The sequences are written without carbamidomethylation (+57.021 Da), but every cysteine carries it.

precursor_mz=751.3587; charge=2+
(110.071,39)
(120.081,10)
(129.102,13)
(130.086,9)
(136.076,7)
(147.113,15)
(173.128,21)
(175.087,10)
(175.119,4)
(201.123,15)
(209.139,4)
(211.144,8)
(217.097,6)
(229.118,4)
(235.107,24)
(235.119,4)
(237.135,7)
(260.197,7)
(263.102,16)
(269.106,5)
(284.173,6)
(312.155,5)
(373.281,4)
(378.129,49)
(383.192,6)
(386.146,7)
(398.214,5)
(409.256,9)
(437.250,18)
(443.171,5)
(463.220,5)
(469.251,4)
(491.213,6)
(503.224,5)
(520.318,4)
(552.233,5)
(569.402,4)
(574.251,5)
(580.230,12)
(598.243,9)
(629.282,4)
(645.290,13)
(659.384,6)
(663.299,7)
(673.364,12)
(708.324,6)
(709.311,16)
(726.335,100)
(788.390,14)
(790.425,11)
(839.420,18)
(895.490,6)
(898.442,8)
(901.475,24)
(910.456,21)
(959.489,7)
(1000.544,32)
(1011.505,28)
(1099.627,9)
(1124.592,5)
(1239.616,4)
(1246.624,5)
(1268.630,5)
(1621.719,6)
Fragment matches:
147.113,y1 +K
284.173,y2 +H
398.214,y3 +N
469.251,y4 +A
629.282,y5 +C
726.335,y6 +P
839.420,y7 +I
910.456,y8 +A
1011.505,y9 +T
1124.592,y10 +L
1239.616,y11 +D
263.102,b2 +N(deam)F
378.129,b3 +D
491.213,b4 +L
663.299,b6 +TA
129.102,y1-H2O
130.086,y1-NH3
709.311,y6-NH3
574.251,b5-H2O
645.290,b6-H2O
235.107,a2
463.220,a4
201.123,int DL-CO
211.144,int IP
229.118,int DL
443.171,int PCAN
580.230,int PCANH
110.071,imm H
120.081,imm F
Assignment: N(deam)FDLTAIPCANHK
P(correct): 98%
From protein: Acetyl-CoA carboxylase 1 (ACACA, Q13085) | Protein positions: 1388-1400 | Neutral mass: 1500.703 Da | Stretches of unproven order: N1-F2

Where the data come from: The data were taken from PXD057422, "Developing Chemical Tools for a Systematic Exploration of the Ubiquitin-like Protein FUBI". The sample was obtained from Homo sapiens. Conditions of this sample: strain: HEK293T; material: cell lysate pulldown; extract: neutravidin affinity pulldown. The proteins underwent trypsin digestion. Instrument for these spectra: Orbitrap Exploris 480. Processing: isotope clusters collapsed and converted to charge 1; other peaks left as measured.